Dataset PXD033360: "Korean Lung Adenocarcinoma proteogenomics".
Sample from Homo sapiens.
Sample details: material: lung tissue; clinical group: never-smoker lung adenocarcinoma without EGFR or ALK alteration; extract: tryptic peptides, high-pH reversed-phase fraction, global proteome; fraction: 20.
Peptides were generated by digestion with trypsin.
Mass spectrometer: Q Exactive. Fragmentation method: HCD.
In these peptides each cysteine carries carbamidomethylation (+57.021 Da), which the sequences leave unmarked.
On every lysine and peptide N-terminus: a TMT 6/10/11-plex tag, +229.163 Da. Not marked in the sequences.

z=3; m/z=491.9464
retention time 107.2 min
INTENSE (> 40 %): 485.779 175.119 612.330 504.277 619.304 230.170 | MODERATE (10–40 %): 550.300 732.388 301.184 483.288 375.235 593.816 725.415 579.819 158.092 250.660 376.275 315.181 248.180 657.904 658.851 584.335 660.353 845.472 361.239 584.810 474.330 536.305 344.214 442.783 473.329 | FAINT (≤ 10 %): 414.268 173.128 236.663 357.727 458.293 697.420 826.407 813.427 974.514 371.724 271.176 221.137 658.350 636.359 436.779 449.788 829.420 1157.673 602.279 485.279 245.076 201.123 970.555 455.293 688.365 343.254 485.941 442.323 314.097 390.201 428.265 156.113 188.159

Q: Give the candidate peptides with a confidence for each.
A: NREILDESLR
Probability correct: 99%

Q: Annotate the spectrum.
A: {"b6++": 485.779, "y1": 175.119, "b3-NH3": 612.330, "y4": 504.277, "y5": 619.304, "whole tag": 230.170, "b7++": 550.300, "y6": 732.388, "b2-NH3": 483.288, "y3": 375.235, "b8++": 593.816, "b4-NH3": 725.415, "y1-NH3": 158.092, "b2++": 250.660, "b3++": 315.181, "y7": 845.472, "b8-H2O++": 584.810, "b1": 344.214, "SL-CO internal": 173.128, "y8": 974.514, "b4++": 371.724, "y2-NH3": 271.176, "y5-NH3": 602.279, "DE internal": 245.076, "SL internal": 201.123, "b6": 970.555, "precursor-H2O+++": 485.941, "b5++": 428.265}

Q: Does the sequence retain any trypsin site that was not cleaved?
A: 1; cleavage was missed after R2.

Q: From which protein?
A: Programmed cell death 6-interacting protein (PDCD6IP, Q8WUM4), residues 447 to 456.